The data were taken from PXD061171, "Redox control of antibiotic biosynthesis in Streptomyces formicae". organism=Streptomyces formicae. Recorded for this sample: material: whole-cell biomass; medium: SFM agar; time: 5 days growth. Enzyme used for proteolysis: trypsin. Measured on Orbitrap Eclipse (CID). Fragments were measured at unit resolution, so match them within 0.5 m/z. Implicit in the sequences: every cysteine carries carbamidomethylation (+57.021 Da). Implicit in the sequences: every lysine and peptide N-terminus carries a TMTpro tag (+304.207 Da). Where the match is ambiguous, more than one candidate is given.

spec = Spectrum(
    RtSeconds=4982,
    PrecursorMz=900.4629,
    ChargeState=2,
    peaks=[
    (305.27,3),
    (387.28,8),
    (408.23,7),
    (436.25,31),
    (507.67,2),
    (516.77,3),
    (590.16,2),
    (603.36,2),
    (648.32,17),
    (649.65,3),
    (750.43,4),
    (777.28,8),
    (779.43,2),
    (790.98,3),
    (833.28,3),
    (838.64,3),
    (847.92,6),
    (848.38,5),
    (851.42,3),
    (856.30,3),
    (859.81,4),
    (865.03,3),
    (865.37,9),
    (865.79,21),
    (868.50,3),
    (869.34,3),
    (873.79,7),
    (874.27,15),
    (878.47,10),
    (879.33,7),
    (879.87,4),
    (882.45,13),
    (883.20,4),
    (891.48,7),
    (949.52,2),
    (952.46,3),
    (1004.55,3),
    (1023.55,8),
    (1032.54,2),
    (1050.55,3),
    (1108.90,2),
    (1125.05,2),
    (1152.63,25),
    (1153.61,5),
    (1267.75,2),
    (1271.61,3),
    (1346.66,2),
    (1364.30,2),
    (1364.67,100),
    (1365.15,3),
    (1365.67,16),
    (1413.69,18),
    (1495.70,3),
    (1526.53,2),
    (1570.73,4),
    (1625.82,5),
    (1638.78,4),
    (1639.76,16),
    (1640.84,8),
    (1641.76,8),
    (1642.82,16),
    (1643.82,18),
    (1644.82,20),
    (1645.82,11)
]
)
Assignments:
  387.28 y(3)
  603.36 y(5)
  750.43 y(6)
  851.42 y(7)
  952.46 y(8)
  1023.55 y(9)
  1152.63 y(10)
  1267.75 y(11)
  1364.67 y(12)
  436.25 b(1)
  648.32 b(3)
  777.28 b(4)
  848.38 b(5)
  949.52 b(6)
  1050.55 b(7)
  1413.69 b(10)
  1625.82 b(12)
  1346.66 y(12)-H2O
  1032.54 b(7)-H2O
  408.23 a(1)
  891.48 prec-H2O++
  1153.61 y(10) isotope
Putative IDs: {"MPDEATTFTDLVR": "99%"}
PTMs: only the fixed ones; Molecular formula: C72[13C]7H127N17[15N]2O26S; Calculated monoisotopic mass: 1798.9096 Da; Precursor mass error: +0.9 ppm; Explained intensity: 49%; Backbone bonds with an ion: 10 of 12; Protein: Glutamate--tRNA ligase (gltX, A0A291QH24); Taxon: Streptomyces formicae